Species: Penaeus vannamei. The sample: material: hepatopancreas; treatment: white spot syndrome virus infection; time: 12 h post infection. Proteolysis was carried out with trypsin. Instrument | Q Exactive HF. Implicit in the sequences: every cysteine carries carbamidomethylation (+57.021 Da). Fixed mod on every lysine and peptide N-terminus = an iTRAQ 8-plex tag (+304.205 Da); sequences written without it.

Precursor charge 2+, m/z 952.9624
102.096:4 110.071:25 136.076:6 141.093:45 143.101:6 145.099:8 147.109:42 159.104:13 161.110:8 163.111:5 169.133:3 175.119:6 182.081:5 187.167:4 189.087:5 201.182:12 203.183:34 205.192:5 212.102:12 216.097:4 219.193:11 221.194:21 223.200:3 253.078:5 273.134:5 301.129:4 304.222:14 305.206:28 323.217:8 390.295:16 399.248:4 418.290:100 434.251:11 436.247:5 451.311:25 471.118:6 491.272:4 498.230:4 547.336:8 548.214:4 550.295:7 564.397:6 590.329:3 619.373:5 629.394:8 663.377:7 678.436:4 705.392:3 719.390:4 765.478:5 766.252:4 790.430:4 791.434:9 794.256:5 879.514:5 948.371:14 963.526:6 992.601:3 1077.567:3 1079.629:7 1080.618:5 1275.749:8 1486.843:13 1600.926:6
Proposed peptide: MNIQTANTDEISTY (prob. 80%)
Measured neutral mass: 1903.910 Da
Assigned peaks: 136.08 -> immonium Y | 182.08 -> y1+ | 436.25 -> b1+ | 550.30 -> b2+ | 663.38 -> b3+ | 791.43 -> b4+ | 963.53 -> b6+ | 1077.57 -> b7+